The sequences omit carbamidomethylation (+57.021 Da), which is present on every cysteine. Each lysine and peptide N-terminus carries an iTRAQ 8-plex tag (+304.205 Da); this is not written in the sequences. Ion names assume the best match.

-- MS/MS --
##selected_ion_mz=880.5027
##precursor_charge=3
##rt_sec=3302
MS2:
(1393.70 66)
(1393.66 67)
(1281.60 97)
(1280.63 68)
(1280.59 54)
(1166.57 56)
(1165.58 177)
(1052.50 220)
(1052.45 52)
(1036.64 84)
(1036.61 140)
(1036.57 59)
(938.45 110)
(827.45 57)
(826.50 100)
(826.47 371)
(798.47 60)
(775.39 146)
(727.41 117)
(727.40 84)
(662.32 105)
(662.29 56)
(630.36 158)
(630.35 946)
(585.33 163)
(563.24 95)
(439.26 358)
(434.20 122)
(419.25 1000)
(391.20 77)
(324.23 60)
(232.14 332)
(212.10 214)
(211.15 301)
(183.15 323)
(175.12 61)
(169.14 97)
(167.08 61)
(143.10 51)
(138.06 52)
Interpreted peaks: 175.12 [y1], 211.15 [int(PI)], 212.10 [int(PN)], 232.14 [y2], 324.23 [int(IPL)], 419.25 [b1], 434.20 [y4], 439.26 [int(PLID)], 563.24 [y5], 630.36 [b3], 662.32 [y6], 727.41 [b4], 775.39 [y7], 826.47 [b5], 938.45 [y8], 1036.61 [b7], 1052.50 [y9], 1165.58 [y10], 1280.63 [y11], 1393.70 [y12]
Call: NPNPVPIPLIDINYLVESDGR
Confidence: very high, 99%
Mods: only the fixed ones
Precursor mass error: +22.3 ppm
Matched intensity: 62%
Bonds covered: 16 of 20
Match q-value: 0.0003
Measured neutral mass: 2638.486 Da

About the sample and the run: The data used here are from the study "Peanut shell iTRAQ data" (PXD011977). The biological source of the sample is Arachis hypogaea. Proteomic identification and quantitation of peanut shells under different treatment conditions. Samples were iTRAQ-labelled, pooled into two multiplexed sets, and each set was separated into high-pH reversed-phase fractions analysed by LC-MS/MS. Conditions of this sample: run type: fraction series; material: shell; extract: high-pH reversed-phase peptide fraction; itraq channels: mixed treatment conditions. The digesting enzyme was trypsin. Instrument used: TripleTOF 5600.